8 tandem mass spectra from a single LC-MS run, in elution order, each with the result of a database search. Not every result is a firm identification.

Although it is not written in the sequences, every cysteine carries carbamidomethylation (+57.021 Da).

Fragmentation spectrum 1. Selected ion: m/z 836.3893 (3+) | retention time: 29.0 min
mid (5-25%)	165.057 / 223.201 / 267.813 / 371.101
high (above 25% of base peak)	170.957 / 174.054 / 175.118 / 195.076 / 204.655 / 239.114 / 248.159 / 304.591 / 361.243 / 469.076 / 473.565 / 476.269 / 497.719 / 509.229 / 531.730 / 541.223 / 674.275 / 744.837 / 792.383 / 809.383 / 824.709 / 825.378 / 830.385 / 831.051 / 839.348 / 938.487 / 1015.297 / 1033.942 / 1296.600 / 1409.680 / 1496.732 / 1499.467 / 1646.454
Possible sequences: {"QM[+15.9949]GGHFVTHSLNEDGSW[+3.9949]KDLTK": "30%", "other": "70%"}
Fragment matches:
248.159  y2
361.243  y3
476.269  y4
938.487  y8
1296.600  y11
1409.680  y12
1496.732  y13
674.275  b6
541.223  b10-NH3++
830.385  prec-H2O+++

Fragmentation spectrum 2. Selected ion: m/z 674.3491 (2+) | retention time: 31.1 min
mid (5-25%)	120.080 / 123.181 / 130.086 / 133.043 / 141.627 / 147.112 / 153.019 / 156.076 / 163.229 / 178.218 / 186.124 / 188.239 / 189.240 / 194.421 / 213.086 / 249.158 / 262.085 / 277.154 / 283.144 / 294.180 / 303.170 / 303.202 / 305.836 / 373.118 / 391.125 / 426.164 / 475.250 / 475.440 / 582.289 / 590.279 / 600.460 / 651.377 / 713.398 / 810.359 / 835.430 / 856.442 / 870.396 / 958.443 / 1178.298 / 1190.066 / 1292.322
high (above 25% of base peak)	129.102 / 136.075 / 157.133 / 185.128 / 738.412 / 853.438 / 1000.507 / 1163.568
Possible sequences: {"AIYFN[+0.9840]SGKATFK": "99%"}
Molecular formula: C64H94N14O18
Monoisotopic mass: 1346.6871 Da
Fragment matches:
147.112  y1
294.180  y2
651.377  y6
738.412  y7
853.438  y8
1000.507  y9
1163.568  y10
582.289  y10++
185.128  b2
129.102  y1-H2O
130.086  y1-NH3
277.154  y2-NH3
835.430  y8-H2O
157.133  a2
186.124  int. GK
426.164  int. YFN[+0.9840]
120.080  F immonium
136.075  Y immonium

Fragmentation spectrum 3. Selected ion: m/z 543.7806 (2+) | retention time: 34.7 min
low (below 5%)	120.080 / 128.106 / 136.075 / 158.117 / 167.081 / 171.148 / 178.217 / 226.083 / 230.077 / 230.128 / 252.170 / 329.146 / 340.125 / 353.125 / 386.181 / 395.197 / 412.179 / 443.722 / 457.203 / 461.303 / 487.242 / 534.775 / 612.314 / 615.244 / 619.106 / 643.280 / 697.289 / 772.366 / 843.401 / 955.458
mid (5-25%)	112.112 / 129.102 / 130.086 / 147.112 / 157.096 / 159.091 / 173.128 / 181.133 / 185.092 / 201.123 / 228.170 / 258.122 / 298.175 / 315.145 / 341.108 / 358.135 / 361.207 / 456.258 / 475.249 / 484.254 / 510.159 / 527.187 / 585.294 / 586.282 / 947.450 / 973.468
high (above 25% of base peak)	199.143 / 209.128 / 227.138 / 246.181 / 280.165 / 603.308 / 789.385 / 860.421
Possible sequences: {"[+26.0157]-LSAWQNDVK": "65%", "other": "35%"}
Fragment matches:
147.112  y1
246.181  y2
361.207  y3
475.249  y4
603.308  y5
789.385  y6
395.197  y6++
860.421  y7
947.450  y8
227.138  b2
298.175  b3
484.254  b4
612.314  b5
129.102  y1-H2O
130.086  y1-NH3
228.170  y2-H2O
585.294  y5-H2O
586.282  y5-NH3
772.366  y6-NH3
843.401  y7-NH3
209.128  b2-H2O
280.165  b3-H2O
112.112  a1
199.143  a2
456.258  a4
534.775  prec-H2O++
230.077  int. ND
230.128  int. AW-CO
258.122  int. AW
315.145  int. WQ
329.146  int. NDV
358.135  int. QND
386.181  int. AWQ
457.203  int. QNDV
159.091  W immonium

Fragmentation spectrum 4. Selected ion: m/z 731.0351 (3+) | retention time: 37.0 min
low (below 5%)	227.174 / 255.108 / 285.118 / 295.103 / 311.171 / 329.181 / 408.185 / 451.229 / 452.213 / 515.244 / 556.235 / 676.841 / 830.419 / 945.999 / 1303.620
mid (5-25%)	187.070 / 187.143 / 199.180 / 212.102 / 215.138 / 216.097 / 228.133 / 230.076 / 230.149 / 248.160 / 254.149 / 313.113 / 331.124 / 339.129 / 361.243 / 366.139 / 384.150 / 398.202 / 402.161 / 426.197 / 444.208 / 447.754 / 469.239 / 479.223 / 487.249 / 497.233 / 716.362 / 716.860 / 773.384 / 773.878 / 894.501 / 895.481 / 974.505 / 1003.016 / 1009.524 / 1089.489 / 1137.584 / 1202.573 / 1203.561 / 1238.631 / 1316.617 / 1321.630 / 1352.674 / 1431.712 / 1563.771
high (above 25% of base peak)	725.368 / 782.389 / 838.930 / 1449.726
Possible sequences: {"AN[+0.9840]GGTLINPNTQDTRFELTK": "98%"}
Molecular formula: C93H151N27O34
Monoisotopic mass: 2190.0917 Da
Fragment matches:
248.160  y2
361.243  y3
894.501  y7
447.754  y7++
1009.524  y8
1137.584  y9
1238.631  y10
1352.674  y11
676.841  y11++
1449.726  y12
725.368  y12++
1563.771  y13
782.389  y13++
838.930  y14++
895.481  y15++
945.999  y16++
974.505  y17++
1003.016  y18++
187.070  b2
402.161  b5
515.244  b6
230.149  y2-H2O
1431.712  y12-H2O
716.362  y12-H2O++
716.860  y12-NH3++
773.384  y13-H2O++
773.878  y13-NH3++
830.419  y14-NH3++
384.150  b5-H2O
497.233  b6-H2O
216.097  a3
487.249  a6
187.143  int. TL-CO
199.180  int. LI-CO
212.102  int. NP
215.138  int. TL
227.174  int. LI
228.133  int. IN
230.076  int. N[+0.9840]GG
329.181  int. GGTL
331.124  int. N[+0.9840]GGT
556.235  int. PNTQD

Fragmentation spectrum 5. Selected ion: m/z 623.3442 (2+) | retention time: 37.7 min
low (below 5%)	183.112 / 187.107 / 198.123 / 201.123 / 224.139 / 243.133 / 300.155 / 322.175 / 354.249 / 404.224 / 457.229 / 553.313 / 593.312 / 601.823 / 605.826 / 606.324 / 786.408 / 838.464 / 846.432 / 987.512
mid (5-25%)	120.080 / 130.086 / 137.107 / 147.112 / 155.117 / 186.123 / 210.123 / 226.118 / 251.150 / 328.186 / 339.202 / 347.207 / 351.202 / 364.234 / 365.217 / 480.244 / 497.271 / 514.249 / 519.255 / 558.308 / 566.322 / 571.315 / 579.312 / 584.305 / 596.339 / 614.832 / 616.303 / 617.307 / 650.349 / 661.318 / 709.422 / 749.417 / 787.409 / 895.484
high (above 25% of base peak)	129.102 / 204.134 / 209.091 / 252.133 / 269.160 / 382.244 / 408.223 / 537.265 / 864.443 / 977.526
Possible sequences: {"[+26.0157]-NKIDVIEGFGK": "90%"}
Monoisotopic mass: 1244.6765 Da
Fragment matches:
147.112  y1
204.134  y2
351.202  y3
408.223  y4
537.265  y5
650.349  y6
749.417  y7
864.443  y8
977.526  y9
553.313  y10++
269.160  b2
382.244  b3
497.271  b4
596.339  b5
709.422  b6
838.464  b7
895.484  b8
129.102  y1-H2O
130.086  y1-NH3
186.123  y2-H2O
187.107  y2-NH3
519.255  y5-H2O
846.432  y8-H2O
251.150  b2-H2O
252.133  b2-NH3
364.234  b3-H2O
365.217  b3-NH3
480.244  b4-NH3
579.312  b5-NH3
354.249  a3
614.832  prec-NH3++
243.133  int. IE
300.155  int. IEG
328.186  int. IDV
457.229  int. DVIE
120.080  F immonium

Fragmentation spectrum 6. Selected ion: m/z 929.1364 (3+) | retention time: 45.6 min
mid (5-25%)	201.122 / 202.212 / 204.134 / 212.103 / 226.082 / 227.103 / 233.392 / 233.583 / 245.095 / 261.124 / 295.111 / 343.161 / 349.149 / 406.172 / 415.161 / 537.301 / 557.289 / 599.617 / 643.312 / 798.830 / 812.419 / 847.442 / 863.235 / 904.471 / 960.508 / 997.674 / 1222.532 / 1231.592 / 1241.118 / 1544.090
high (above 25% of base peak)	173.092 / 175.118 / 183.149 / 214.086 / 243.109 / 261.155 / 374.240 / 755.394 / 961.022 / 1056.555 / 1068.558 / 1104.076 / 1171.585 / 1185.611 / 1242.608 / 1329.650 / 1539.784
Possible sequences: {"TANQYASELIYRFGKTEQFYLGGK with an M+1 precursor": "90%"}
Molecular formula: C128H190N32O38
Monoisotopic mass: 2783.3919 Da
Fragment matches:
204.134  y2
261.155  y3
374.240  y4
537.301  y5
812.419  y7
847.442  y14++
1068.558  y18++
1104.076  y19++
1185.611  y20++
173.092  b2
1241.118  y21-NH3++
406.172  int. NQY

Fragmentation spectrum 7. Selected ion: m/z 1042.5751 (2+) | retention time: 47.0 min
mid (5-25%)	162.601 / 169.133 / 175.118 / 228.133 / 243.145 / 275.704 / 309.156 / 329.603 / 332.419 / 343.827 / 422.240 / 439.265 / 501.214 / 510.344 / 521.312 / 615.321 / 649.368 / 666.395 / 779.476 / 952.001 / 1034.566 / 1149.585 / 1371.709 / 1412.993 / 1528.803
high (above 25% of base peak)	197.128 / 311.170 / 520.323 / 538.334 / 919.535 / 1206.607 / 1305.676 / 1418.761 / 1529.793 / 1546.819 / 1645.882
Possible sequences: {"[+26.0157]-IGNKVQLVGDDLFVTNVAR": "90%"}
Monoisotopic mass: 2083.1426 Da
Fragment matches:
175.118  y1
919.535  y8
1034.566  y9
1149.585  y10
1206.607  y11
1305.676  y12
1418.761  y13
1546.819  y14
1645.882  y15
197.128  b2
311.170  b3
439.265  b4
538.334  b5
666.395  b6
779.476  b7
1528.803  y14-H2O
1529.793  y14-NH3
422.240  b4-NH3
520.323  b5-H2O
521.312  b5-NH3
649.368  b6-NH3
169.133  a2
228.133  int. VQ
243.145  int. NK

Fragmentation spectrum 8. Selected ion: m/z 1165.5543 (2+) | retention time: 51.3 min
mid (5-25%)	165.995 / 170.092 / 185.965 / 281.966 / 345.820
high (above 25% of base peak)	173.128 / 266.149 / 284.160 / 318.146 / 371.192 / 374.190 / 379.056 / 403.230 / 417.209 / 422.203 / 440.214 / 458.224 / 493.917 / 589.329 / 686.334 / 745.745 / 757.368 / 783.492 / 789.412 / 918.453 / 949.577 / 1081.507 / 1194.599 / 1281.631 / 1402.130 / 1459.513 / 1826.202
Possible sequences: {"[+42.0106]-IQSSIDAYESLYEAESVNAAK": "90%"}
Molecular formula: C101H156N24O39
Monoisotopic mass: 2329.0962 Da
Fragment matches:
403.230  y4
589.329  y6
789.412  y8
918.453  y9
1081.507  y10
1194.599  y11
1281.631  y12
284.160  b2
371.192  b3
458.224  b4
686.334  b6
757.368  b7
266.149  b2-H2O
440.214  b4-H2O

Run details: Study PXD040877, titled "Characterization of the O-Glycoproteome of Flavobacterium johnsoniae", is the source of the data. Organism of origin: Flavobacterium johnsoniae UW101. The digesting enzyme was trypsin. The data come from Orbitrap Fusion Lumos.